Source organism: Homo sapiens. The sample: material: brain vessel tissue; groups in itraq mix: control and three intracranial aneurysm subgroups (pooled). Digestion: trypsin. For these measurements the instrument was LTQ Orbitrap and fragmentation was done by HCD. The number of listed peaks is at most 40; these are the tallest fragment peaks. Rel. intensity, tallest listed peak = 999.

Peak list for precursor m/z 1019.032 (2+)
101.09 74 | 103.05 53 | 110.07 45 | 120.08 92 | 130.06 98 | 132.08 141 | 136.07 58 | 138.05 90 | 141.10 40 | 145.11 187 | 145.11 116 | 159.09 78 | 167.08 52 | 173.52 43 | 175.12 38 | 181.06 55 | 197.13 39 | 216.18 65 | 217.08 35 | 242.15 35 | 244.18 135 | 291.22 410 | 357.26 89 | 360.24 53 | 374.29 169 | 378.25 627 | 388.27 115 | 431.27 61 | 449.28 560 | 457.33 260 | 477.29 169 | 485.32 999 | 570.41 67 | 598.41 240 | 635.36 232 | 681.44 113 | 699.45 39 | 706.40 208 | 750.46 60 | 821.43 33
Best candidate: (+144.10)-VLQLTSWDEDAWASK(+144.10) - secure, 99%
Modifications: an iTRAQ 4-plex tag on the N-terminus and an iTRAQ 4-plex tag on K15
Share of listed intensity explained: 71%
Bond coverage: 11 of 14
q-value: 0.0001
Species: Homo sapiens
Measured neutral mass: 2036.049 Da
Residues whose order the peaks leave open: S6-E9
Marked peaks: 159.09 imm(W), 216.18 a1, 242.15 internal LQ, 244.18 b1, 291.22 y1, 357.26 b2, 360.24 y2-H2O, 378.25 y2, 431.27 y3-H2O, 449.28 y3, 457.33 a3, 485.32 b3, 570.41 a4, 598.41 b4, 635.36 y4, 681.44 b5-H2O, 699.45 b5, 706.40 y5, 821.43 y6